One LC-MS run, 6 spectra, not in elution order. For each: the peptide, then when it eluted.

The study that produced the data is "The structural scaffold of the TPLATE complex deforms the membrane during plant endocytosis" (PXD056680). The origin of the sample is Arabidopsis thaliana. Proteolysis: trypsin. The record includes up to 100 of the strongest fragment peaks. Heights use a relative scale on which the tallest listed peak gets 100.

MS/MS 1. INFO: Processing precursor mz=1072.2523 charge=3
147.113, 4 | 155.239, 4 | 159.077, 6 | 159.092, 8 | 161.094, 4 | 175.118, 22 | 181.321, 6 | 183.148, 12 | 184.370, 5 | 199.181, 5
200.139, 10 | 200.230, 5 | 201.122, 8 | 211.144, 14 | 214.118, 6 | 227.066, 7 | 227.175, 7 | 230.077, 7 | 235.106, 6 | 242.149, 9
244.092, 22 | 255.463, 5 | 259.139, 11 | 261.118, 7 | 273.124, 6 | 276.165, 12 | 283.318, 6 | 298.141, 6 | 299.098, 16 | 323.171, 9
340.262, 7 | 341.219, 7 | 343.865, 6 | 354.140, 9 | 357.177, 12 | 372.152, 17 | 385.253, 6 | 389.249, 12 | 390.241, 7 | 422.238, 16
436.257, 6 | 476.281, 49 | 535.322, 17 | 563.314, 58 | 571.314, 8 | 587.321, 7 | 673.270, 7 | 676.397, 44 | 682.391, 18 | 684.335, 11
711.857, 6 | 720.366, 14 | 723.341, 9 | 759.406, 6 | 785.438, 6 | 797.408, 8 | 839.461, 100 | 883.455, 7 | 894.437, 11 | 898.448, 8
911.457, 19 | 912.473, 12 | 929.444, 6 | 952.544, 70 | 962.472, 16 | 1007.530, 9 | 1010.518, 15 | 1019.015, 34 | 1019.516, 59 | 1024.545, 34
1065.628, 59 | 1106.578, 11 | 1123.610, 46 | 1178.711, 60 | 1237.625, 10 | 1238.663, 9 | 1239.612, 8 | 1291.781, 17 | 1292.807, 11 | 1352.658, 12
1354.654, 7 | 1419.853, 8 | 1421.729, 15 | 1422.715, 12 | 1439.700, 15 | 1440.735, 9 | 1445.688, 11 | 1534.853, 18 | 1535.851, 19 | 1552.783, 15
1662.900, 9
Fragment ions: y1 = 175.118 | a2 = 183.148 | internal-LL-CO = 199.181 | internal-SL = 201.122 | b2 = 211.144 | internal-VN = 214.118 | internal-LL = 227.175 | internal-DN = 230.077 | internal-LQ = 242.149 | internal-QD = 244.092 | y2-NH3 = 259.139 | y2 = 276.165 | internal-PPQ = 323.171 | internal-LQD = 357.177 | internal-QDQ = 372.152 | y3 = 389.249 | internal-LLY = 390.241 | internal-PPQV = 422.238 | b4 = 436.257 | y4 = 476.281 | b5 = 535.322 | y5 = 563.314 | y6 = 676.397 | b6 = 682.391 | internal-PPQVFD = 684.335 | y7 = 839.461 | b8-NH3 = 894.437 | b8 = 911.457 | y8 = 952.544 | b9 = 1024.545 | y9 = 1065.628 | b10-NH3 = 1106.578 | b10 = 1123.610 | y10 = 1178.711 | y12 = 1419.853 | b13 = 1439.700 | b14 = 1552.783
Peptide candidates: {"LPPQVFDNLVNDSLQDQLLLLYLSSITR": 0.98}
RT: 165.0 min

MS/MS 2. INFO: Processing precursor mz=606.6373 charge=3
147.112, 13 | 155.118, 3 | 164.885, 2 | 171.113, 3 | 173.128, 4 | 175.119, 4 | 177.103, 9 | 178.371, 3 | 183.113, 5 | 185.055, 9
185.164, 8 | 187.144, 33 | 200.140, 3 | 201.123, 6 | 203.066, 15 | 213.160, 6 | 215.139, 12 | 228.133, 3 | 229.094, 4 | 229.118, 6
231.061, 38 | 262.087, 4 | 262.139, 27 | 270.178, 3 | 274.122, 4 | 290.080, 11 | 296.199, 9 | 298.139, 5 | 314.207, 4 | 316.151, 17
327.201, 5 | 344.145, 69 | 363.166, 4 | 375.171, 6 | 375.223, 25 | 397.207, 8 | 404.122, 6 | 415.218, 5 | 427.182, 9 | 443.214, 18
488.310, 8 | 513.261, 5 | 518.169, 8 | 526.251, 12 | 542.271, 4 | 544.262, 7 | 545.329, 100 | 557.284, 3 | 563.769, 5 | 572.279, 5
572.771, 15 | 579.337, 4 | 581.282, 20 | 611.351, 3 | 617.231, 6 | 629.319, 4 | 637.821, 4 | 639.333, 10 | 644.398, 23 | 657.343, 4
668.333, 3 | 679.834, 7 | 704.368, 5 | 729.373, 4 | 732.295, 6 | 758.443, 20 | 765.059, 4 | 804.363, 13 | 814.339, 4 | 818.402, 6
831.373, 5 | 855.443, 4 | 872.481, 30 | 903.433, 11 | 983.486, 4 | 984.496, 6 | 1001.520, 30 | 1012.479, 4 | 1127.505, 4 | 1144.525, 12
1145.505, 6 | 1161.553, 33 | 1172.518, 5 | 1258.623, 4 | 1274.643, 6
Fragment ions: y1 = 147.112 | internal-GL = 171.113 | internal-VT-CO = 173.128 | internal-VT-H2O = 183.113 | internal-LV-CO = 185.164 | internal-TL-CO = 187.144 | internal-VT = 201.123 | a2 = 203.066 | internal-LV = 213.160 | internal-TL = 215.139 | internal-NN = 229.094 | internal-DL = 229.118 | b2 = 231.061 | internal-C(+57.02)E-CO = 262.087 | y2 = 262.139 | internal-LC(+57.02) = 274.122 | internal-C(+57.02)E = 290.080 | internal-LVT-H2O = 296.199 | internal-LVT = 314.207 | a3 = 316.151 | b3 = 344.145 | internal-TLC(+57.02) = 375.171 | y3 = 375.223 | internal-C(+57.02)EN = 404.122 | a4 = 415.218 | b4 = 443.214 | y4 = 488.310 | internal-C(+57.02)ENN = 518.169 | b5-H2O = 526.251 | b5 = 544.262 | y5 = 545.329 | y10-H2O^2 = 572.279 | y10-NH3^2 = 572.771 | y10^2 = 581.282 | y11-NH3^2 = 629.319 | y11^2 = 637.821 | b6-H2O = 639.333 | y6 = 644.398 | b6 = 657.343 | y12-NH3^2 = 679.834 | y13-NH3^2 = 729.373 | y7 = 758.443 | y8 = 872.481 | y9-NH3 = 984.496 | y9 = 1001.520 | y10-NH3 = 1144.525 | y10 = 1161.553 | y11 = 1274.643
Peptide candidates: {"DDLVTLC(+57.02)ENNVGLLDK": 0.99}
RT: 103.8 min

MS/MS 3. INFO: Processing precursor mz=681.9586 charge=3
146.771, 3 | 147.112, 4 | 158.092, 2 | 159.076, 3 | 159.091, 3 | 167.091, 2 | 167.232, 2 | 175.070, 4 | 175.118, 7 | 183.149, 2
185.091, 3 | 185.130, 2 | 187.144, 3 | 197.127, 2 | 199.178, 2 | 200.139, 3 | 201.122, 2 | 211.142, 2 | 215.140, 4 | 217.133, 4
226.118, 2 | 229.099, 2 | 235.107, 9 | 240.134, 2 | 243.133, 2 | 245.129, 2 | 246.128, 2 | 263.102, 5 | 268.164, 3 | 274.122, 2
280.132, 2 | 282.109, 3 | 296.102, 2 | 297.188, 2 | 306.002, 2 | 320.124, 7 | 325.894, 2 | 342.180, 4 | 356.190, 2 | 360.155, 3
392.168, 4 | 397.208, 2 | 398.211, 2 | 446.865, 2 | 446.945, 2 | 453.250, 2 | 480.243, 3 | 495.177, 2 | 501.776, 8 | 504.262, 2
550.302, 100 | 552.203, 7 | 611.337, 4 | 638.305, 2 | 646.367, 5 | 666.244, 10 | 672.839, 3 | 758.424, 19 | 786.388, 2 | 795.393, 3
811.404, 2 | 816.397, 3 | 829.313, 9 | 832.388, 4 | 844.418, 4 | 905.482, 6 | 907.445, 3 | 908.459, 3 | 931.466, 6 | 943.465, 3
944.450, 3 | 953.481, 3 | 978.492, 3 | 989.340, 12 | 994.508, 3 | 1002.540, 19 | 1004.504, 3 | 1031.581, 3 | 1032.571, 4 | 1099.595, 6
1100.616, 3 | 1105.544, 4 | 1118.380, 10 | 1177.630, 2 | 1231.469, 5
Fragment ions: y1-NH3 = 158.092 | a2 = 175.070 | y1 = 175.118 | b3-H2O = 282.109 | y3 = 392.168 | y7^2 = 495.177 | y4 = 552.203 | y5 = 666.244 | b8-H2O = 795.393 | y6 = 829.313 | b9-H2O = 908.459 | y7 = 989.340 | y8 = 1118.380 | y9 = 1231.469
Peptide candidates: {"DSPLGETILEC(+57.02)YNC(+57.02)GC(+57.02)R": 0.99}
RT: 90.2 min

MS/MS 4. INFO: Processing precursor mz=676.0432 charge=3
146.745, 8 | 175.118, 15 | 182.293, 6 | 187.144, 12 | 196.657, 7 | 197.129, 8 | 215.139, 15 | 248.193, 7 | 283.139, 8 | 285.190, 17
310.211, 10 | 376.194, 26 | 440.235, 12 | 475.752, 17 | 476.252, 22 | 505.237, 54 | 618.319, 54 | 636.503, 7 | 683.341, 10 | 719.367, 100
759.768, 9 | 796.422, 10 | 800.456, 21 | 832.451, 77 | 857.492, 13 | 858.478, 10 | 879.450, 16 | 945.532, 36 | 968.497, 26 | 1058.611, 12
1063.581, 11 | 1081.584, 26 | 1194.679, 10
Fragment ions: y1 = 175.118 | internal-IT-CO = 187.144 | internal-IT-H2O = 197.129 | internal-IT = 215.139 | y3 = 376.194 | y4 = 505.237 | y5 = 618.319 | b8 = 683.341 | y6 = 719.367 | b9 = 796.422 | y7 = 832.451 | b10-H2O = 879.450 | y8 = 945.532 | b11 = 968.497 | y9 = 1058.611 | b12-H2O = 1063.581 | b12 = 1081.584 | b13 = 1194.679
Peptide candidates: {"VGGVSPADITALLITLESNR": 0.99}
RT: 155.8 min

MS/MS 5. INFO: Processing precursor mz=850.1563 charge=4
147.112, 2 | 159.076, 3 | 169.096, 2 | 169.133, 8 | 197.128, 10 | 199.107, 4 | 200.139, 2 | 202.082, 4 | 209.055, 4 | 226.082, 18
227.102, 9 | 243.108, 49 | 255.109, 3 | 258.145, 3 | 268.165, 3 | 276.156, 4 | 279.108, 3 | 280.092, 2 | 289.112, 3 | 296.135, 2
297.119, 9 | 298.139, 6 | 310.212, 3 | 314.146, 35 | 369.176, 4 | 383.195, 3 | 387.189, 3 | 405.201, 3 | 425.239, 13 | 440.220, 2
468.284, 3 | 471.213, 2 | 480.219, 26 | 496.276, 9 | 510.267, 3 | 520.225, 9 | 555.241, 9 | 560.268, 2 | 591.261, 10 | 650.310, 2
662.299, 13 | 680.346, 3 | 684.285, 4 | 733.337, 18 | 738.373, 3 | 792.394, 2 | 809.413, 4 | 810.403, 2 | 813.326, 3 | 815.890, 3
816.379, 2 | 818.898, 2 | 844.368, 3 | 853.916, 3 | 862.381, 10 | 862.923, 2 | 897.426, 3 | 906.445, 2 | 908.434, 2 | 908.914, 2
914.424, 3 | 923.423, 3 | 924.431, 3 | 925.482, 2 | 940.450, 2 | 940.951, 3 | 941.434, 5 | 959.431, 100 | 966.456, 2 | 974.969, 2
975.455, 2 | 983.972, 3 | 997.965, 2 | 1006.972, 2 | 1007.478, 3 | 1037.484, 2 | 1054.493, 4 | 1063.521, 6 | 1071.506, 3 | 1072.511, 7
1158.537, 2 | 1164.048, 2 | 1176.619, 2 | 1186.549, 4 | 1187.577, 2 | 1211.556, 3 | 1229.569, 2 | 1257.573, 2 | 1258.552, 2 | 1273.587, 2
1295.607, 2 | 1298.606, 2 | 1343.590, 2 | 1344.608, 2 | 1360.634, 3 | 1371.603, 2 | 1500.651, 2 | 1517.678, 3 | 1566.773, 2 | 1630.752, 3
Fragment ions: y1 = 147.112 | internal-SA = 159.076 | internal-AP = 169.096 | internal-PV-CO = 169.133 | internal-PV = 197.128 | internal-PE-CO = 199.107 | internal-SN = 202.082 | b2-NH3 = 226.082 | internal-PE = 227.102 | b2 = 243.108 | y2-H2O = 258.145 | internal-APV = 268.165 | y2 = 276.156 | internal-SSN = 289.112 | y5^2 = 296.135 | b3-NH3 = 297.119 | internal-PEA = 298.139 | internal-PVL = 310.212 | b3 = 314.146 | internal-PEAA = 369.176 | y3-H2O = 387.189 | y3 = 405.201 | internal-PVLD = 425.239 | y9-H2O^2 = 471.213 | y9^2 = 480.219 | internal-PVLDA = 496.276 | b5 = 510.267 | y4 = 520.225 | internal-PEAAAD = 555.241 | y5 = 591.261 | y6 = 662.299 | internal-PFANHL = 680.346 | y7 = 733.337 | b7 = 738.373 | b8-NH3 = 792.394 | b8 = 809.413 | y8-H2O = 844.368 | y8 = 862.381 | b18^2 = 940.450 | b18^2+i = 940.951 | y9 = 959.431 | b19-H2O^2 = 974.969 | b19-NH3^2 = 975.455 | b19^2 = 983.972 | y10-H2O = 1054.493 | y10 = 1072.511 | y11 = 1186.549 | y12 = 1273.587 | y13-NH3 = 1343.590 | y13 = 1360.634
Peptide candidates: {"NQAPVLDAPFANHLGNGYSASSNLPEAAADEEK": 0.99}
RT: 106.4 min

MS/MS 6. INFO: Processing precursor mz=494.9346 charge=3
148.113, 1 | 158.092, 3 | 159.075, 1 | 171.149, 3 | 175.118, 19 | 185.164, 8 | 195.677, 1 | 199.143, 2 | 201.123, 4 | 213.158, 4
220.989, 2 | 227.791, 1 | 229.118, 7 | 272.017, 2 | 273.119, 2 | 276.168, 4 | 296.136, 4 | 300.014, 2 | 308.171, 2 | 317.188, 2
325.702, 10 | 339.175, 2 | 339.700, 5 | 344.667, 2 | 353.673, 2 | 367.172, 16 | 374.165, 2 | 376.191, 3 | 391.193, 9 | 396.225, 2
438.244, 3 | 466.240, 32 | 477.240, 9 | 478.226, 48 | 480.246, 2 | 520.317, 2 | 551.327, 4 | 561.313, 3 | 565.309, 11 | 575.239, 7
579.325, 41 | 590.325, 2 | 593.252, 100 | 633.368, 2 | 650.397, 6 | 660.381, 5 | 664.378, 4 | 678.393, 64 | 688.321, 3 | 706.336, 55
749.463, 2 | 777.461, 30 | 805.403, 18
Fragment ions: y1-NH3 = 158.092 | b2 = 159.075 | internal-VV-CO = 171.149 | y1 = 175.118 | internal-VI-CO = 185.164 | internal-VV = 199.143 | internal-ID-CO = 201.123 | internal-VI = 213.158 | internal-ID = 229.118 | y2-NH3 = 273.119 | b3 = 296.136 | internal-HAV = 308.171 | a4 = 339.175 | b7^2 = 339.700 | y6-H2O^2 = 344.667 | y6^2 = 353.673 | b4 = 367.172 | y3-NH3 = 374.165 | y3 = 391.193 | a5 = 438.244 | b5 = 466.240 | y4 = 478.226 | a6 = 551.327 | b6-H2O = 561.313 | y5-H2O = 575.239 | b6 = 579.325 | y5 = 593.252 | a7 = 650.397 | b7-H2O = 660.381 | b7 = 678.393 | y6-H2O = 688.321 | y6 = 706.336 | a8 = 749.463 | b8 = 777.461 | y7 = 805.403
Peptide candidates: {"GTHAVIVVIDSTDR": 0.99}
RT: 47.0 min